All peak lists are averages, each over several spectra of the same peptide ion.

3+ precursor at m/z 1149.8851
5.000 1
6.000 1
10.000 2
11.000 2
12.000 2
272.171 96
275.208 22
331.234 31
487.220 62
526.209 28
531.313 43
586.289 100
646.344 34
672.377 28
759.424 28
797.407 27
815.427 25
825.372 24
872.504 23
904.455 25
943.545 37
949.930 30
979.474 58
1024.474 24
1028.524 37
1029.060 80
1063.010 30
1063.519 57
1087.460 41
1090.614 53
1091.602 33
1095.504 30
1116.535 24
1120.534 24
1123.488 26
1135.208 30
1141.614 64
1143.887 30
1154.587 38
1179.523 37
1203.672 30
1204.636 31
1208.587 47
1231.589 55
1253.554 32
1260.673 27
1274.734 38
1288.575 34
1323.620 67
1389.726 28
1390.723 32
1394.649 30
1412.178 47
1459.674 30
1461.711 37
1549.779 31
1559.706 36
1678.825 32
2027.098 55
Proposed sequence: TPPEERDQAAIDASC[+57.0215]KEC[+57.0215]DALFALLDAELAK
Reliability: 0.99
PTMs: carbamidomethylation on C15 and carbamidomethylation on C18
Chemical formula: C146H235N39O53S2
Calculated mass: 3446.6334 Da
Source protein: Glutathione S-transferase GstB (gstB, P0ACA7)
Position in protein: 120-150
Protein's organism: Escherichia coli
Fragment ions: 331.234: y3 +LAK, 531.313: y5 +AE, 646.344: y6 +D, 759.424: y7 +L, 872.504: y8 +L, 943.545: y9 +A, 1090.614: y10 +F, 1274.734: y12 +AL, 1549.779: y14 +C[+57.0215]D, 1678.825: y15 +E, 1063.010: y19(2+), 1120.534: y20(2+) +D, 825.372: b7, 1024.474: b9 +QA, 1095.504: b10 +A, 1208.587: b11 +I, 1323.620: b12 +D, 1394.649: b13 +A, 949.930: b17(2+), 1087.460: b19(2+) +C[+57.0215]D, 1179.523: b21(2+) +AL, 1288.575: b23(2+) +FA, 1143.887: precursor-H2O(3+), 1063.519: y19(2+) isotope, 1091.602: y10 isotope

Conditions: The specimen is from Escherichia coli. The fragmentation method was HCD.